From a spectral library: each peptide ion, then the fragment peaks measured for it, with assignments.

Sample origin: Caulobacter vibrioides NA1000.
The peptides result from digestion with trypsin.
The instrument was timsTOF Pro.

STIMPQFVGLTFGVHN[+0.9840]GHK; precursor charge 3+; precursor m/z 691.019
{226.12, 13} <internal-PQ>|{257.15, 2}|{284.16, 15} <b3-H2O+>|{302.17, 12} <b3+>|{341.20, 2} <y3+>|
{353.13, 2}|{373.19, 17} <internal-PQF>|{393.19, 2}|{400.18, 2}|{405.22, 2} <a4+>|
{415.20, 2} <b4-H2O+>|{418.27, 2}|{433.21, 5} <b4+>|{438.21, 5} <y4-H2O+>|{456.22, 12} <y4+>|
{491.31, 2}|{505.23, 2}|{506.81, 3}|{529.28, 4} <internal-PQFVG>|{529.29, 2}|
{540.95, 2}|{542.29, 2}|{575.27, 5}|{575.80, 3} <y11-NH3++>|{584.30, 3} <y11++>|
{593.28, 13} <y5+>|{603.27, 2}|{603.29, 4}|{613.55, 2}|{624.00, 2}|
{634.82, 4}|{641.32, 2}|{643.36, 2}|{647.36, 2}|{648.33, 2}|
{657.37, 2}|{658.30, 2}|{708.37, 5}|{723.36, 3}|{733.37, 2}|
{743.41, 3}|{747.37, 4}|{749.36, 9} <y7+>|{749.39, 2}|{756.38, 2}|
{802.92, 3}|{810.92, 3} <y15-H2O++>|{812.38, 2}|{878.41, 2}|{896.43, 5} <y8+>|
{896.45, 3}|{900.45, 2}|{976.51, 2}|{997.49, 8} <y9+>|{999.49, 2}|
{1149.58, 4} <y11-H2O+>|{1167.59, 11} <y11+>|{1396.72, 3} <y13-NH3+>|{1449.78, 5}|{1524.77, 7} <y14-NH3+>|
{1638.84, 100} <y15+>|{1752.87, 3} <y16-NH3+>|{1769.88, 16} <y16+>|{1883.97, 6}
ID confidence: firm, 98%